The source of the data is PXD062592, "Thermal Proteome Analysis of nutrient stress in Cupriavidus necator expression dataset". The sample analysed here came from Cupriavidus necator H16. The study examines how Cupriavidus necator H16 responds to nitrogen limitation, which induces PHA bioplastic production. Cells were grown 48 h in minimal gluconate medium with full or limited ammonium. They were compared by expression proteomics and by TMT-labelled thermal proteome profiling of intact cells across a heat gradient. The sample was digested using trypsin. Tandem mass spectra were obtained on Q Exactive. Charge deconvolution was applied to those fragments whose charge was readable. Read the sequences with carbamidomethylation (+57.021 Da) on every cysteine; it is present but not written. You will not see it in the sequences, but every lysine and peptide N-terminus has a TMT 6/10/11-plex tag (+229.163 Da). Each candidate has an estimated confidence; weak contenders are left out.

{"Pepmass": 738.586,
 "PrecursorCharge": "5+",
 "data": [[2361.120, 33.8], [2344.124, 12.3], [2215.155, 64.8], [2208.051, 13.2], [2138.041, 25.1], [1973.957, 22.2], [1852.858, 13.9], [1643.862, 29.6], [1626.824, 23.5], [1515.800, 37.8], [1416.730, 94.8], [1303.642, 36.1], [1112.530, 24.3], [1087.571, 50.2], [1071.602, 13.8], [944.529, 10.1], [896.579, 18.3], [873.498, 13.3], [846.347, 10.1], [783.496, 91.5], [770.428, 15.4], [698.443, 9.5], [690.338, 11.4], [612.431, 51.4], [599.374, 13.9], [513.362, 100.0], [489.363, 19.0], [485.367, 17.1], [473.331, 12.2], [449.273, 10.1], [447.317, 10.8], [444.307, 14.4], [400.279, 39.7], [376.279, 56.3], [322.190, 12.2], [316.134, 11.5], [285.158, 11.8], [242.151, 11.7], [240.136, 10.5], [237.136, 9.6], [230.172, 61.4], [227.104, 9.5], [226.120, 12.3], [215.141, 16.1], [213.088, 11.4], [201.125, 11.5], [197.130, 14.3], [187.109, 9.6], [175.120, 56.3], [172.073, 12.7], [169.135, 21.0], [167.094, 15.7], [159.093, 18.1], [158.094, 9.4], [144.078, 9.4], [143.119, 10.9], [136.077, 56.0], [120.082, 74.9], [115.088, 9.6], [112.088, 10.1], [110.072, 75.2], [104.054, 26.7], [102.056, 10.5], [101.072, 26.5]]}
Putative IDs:
1. LGLVNGLMTTVHSYTNDQVLTDVYHEDLRR	0.99
Chemical formula: C158[13C]4H259N44[15N]O51S; Backbone bonds with an ion: 15 of 29; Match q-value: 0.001; Source protein: Glyceraldehyde-3-phosphate dehydrogenase, chromosomal (cbbGC, P50321)
Fragment matches: imm Q 101.072, imm E 102.056, imm M 104.054, imm H 110.072, imm R-17 112.088, imm Y 136.077, internal NG-28 144.078, y1-17 158.094, internal NG 172.073, y1 175.120, internal LT-18 197.130, internal TV 201.125, internal LT 215.141, intact tag 230.172, internal VH 237.136, internal NGL 285.158, b2 400.279, y3 444.307, a3 485.367, b3 513.362, b4 612.431, b6 783.496, b7 896.579, y8 1087.571, y18^2 1112.530, y10 1303.642, y11 1416.730, y12 1515.800, y13-17 1626.824, y13 1643.862, y16 1973.957, y19-17 2344.124, y19 2361.120